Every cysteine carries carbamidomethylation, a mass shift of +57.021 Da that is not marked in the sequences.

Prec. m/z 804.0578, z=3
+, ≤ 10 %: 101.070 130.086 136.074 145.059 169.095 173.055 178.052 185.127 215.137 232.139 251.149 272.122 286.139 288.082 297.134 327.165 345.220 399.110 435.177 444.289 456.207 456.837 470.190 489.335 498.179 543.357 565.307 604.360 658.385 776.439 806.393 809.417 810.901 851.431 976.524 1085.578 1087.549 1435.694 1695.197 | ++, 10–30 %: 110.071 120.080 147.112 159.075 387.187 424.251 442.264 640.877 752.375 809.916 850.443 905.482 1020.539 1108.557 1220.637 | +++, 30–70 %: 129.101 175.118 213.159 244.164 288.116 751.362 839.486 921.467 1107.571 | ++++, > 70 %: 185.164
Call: VLEDGDVAIM(ox)M(ox)VEAEATDKTIK, probability 90%
PTMs: oxidation on M10 and oxidation on M11 | Monoisotopic mass: 2409.1655 Da | Error: -5.8 ppm | Cleavages seen: 8 of 21 | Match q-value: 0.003 | Protein's organism: Streptomyces coelicolor | Measured neutral mass: 2409.152 Da
Peaks accounted for:
129.101  y_1-H2O
130.086  y_1-NH3
147.112  y_1
185.164  a_2
213.159  b_2
272.122  internal-GDV
286.139  internal-DVA
288.082  internal-DGD
489.335  y_4
604.360  y_5
776.439  y_7
806.393  y_14(2+)
905.482  y_8
976.524  y_9
1087.549  y_10-H2O
Likely also present: TGEVLSVAVGEGYLGR/2 at m/z 803.92, with b_2 159.075, y_1 175.118, y_2 232.139, b_3 288.116, y_3 345.220, y_5 565.307, y_7 751.362, y_9 921.467, y_10 1020.539, y_11 1107.571

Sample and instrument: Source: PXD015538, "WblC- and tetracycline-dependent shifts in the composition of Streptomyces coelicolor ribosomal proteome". Organism(s): Streptomyces coelicolor A3(2). Sample details: strain: A3(2); material: 70S ribosome fraction; genotype: wblC deletion mutant; treatment: tetracycline; dose: 0.25 µg/ml; time: 2 h. The protease here was trypsin. Spectra were recorded on Q Exactive using HCD fragmentation.